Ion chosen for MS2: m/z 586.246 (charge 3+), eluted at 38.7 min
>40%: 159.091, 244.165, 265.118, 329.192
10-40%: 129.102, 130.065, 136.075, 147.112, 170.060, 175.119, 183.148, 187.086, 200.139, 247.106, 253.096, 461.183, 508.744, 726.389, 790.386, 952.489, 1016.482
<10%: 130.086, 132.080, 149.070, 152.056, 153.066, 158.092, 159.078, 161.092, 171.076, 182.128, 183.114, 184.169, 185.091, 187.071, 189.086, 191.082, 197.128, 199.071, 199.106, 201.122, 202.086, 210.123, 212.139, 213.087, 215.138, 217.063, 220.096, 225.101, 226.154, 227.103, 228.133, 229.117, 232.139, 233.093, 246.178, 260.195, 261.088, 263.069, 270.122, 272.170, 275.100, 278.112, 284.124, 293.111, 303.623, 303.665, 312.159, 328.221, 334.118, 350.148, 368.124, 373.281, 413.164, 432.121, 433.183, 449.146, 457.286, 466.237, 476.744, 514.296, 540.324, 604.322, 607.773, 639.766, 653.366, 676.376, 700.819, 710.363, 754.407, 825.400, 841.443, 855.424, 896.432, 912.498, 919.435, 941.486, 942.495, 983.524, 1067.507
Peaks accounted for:
136.075,immonium Y
158.092,y1-NH3
159.091,immonium W
175.119,y1
232.139,y2
265.118,a2
275.100,b2-H2O
284.124,int(PEG)
293.111,b2
329.192,y3
413.164,int(PEGE)
449.146,int(WM[Oxidation]D)
457.286,y4
461.183,b3-H2O
476.744,y9-CH4SO^2
508.744,y9^2
540.324,y5-CH4SO
604.322,y5
726.389,y7-CH4SO
790.386,y7
855.424,y8-CH4SO
919.435,y8
1016.482,y9
1067.507,y10-CH4SO
Candidate: EYWM[Oxidation]DPEGEM[Oxidation]KPGR (0.99)
Modified residues: oxidation on M4 and oxidation on M10
Theoretical neutral mass: 1755.7233 Da
Intensity explained: 42%
Protein match: Activated RNA polymerase II transcriptional coactivator p15 (SUB1, P53999)
Residues: 87-100
Measured neutral mass: 1755.716 Da

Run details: The study covers Caenorhabditis elegans and Homo sapiens. Protein digestion was performed with trypsin. Tandem mass spectra were obtained on Q Exactive HF by means of HCD fragmentation.